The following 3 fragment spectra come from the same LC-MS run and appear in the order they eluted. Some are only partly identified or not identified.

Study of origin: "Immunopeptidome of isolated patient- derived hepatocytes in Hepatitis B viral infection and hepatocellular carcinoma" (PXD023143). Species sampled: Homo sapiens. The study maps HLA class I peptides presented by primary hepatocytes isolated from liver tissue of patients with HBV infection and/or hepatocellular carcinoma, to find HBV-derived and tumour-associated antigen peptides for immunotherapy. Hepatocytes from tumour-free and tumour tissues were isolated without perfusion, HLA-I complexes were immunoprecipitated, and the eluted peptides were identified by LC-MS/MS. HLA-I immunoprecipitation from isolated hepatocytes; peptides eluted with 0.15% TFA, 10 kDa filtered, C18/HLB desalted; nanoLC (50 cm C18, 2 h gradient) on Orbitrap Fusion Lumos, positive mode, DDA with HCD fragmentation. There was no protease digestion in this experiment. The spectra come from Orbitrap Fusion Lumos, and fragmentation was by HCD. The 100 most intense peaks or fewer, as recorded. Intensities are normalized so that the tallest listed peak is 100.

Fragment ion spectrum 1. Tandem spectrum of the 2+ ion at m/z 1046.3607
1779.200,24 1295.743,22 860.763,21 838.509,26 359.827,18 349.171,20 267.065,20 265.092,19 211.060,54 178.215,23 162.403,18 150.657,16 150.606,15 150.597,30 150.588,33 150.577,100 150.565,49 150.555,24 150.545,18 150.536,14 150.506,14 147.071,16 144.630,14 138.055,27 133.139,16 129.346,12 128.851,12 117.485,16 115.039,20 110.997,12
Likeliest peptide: unidentified

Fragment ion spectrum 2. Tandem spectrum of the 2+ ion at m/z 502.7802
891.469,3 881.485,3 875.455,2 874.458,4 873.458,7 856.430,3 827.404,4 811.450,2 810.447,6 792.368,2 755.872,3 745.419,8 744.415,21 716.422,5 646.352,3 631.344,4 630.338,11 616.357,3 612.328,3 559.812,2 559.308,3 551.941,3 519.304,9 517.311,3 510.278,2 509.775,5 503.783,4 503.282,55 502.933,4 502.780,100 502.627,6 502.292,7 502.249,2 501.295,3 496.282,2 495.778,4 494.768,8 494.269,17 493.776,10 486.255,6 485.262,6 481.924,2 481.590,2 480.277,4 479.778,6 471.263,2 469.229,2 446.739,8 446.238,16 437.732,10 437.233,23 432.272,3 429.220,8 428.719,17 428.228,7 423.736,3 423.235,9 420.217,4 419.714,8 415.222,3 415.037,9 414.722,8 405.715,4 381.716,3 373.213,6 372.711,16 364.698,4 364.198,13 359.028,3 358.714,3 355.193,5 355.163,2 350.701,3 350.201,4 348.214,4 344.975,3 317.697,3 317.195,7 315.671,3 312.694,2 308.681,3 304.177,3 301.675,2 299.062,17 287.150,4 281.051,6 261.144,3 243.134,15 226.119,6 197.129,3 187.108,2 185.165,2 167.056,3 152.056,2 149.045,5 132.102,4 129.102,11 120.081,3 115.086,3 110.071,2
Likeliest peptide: FRKSPQEL
Certainty: probable, 90%
Peak labels: 120.08: imm(F), 132.10: y1, 226.12: internal-PQ, 243.13: y2-H2O, 261.14: y2, 287.15: b2-NH3, 304.18: b2, 308.68: b5++, 355.16: internal-PQE, 364.20: b6-NH3++, 364.70: b6-NH3++ isotope, 372.71: b6++, 373.21: b6++ isotope, 428.23: b7-H2O++, 428.72: b7-NH3++, 429.22: b7-NH3++ isotope, 432.27: b3, 437.23: b7++, 437.73: b7++ isotope, 469.23: y4-NH3, 486.26: y4, 493.78: precursor-H2O++, 494.27: precursor-NH3++, 494.77: precursor-NH3++ isotope, 502.78: precursor++, 503.28: precursor++ isotope, 503.78: precursor++ 2nd isotope, 519.30: b4, 616.36: b5, 716.42: a6, 744.42: b6, 745.42: b6 isotope, 856.43: b7-NH3, 873.46: b7, 874.46: b7 isotope, 875.46: b7 2nd isotope

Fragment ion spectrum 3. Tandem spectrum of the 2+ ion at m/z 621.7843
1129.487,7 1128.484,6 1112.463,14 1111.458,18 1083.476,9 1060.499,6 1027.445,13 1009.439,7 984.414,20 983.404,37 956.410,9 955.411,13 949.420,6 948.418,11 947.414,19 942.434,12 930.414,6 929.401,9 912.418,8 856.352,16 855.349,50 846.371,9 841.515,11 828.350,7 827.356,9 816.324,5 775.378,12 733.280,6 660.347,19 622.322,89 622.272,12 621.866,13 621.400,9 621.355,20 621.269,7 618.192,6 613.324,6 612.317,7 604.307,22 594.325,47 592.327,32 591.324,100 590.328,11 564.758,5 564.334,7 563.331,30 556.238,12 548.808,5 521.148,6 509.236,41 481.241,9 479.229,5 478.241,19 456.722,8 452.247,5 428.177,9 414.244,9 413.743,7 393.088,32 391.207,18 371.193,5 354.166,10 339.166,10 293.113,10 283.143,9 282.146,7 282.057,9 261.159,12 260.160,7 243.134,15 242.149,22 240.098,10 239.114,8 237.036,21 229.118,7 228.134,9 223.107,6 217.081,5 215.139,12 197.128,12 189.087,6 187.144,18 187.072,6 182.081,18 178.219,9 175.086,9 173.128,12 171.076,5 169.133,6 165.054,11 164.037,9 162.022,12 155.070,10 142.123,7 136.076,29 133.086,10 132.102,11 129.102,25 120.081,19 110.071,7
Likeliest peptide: no confident match